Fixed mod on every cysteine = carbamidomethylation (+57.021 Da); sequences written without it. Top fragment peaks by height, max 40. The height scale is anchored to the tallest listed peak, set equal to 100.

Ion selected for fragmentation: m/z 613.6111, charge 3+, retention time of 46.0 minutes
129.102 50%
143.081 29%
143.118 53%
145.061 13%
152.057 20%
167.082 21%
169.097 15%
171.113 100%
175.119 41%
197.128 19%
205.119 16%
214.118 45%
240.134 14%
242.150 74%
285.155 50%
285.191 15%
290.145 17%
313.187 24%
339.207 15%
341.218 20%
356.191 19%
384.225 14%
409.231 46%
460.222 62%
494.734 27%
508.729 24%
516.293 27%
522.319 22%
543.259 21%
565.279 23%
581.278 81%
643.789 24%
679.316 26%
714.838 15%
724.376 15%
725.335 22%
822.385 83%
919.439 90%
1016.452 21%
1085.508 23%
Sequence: VAAAAAGSGPS[+79.9663]PPGSPGHDR [very strong]
PTMs: phosphorylation on S11
Formula: C73H116N25O29P
Calculated monoisotopic mass: 1837.8108 Da
Explained intensity: 69%
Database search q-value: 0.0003
Protein's organism: Macaca mulatta
Observed mass: 1837.811 Da
Order not shown by the fragments: V1-A2, A6-S11, G14-S15, P16-H18
Fragment ions: 143.08 AA internal, 143.12 a2, 145.06 GS internal, 171.11 b2, 175.12 y1, 214.12 AAA internal, 242.15 b3, 285.16 AAAA internal, 285.19 a4, 290.15 y2, 313.19 b4, 384.23 b5, 460.22 y9 2+, 494.73 y10-H3PO4 2+, 543.26 y11-H3PO4 2+, 581.28 y5, 679.32 y15-H3PO4 2+, 714.84 y16-H3PO4 2+, 725.34 y7, 822.39 y8, 919.44 y9, 1085.51 y11-H3PO4

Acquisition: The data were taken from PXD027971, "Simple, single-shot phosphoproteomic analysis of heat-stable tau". The study covers Macaca mulatta and Rattus norvegicus. Sample details: material: dorsolateral prefrontal cortex; time: 19.5 years of age; age group: aged, low tau phosphorylation; extract: heat-stable fraction, TiO2 phosphopeptide enrichment. The digesting enzyme was trypsin. Spectra were acquired on Q Exactive.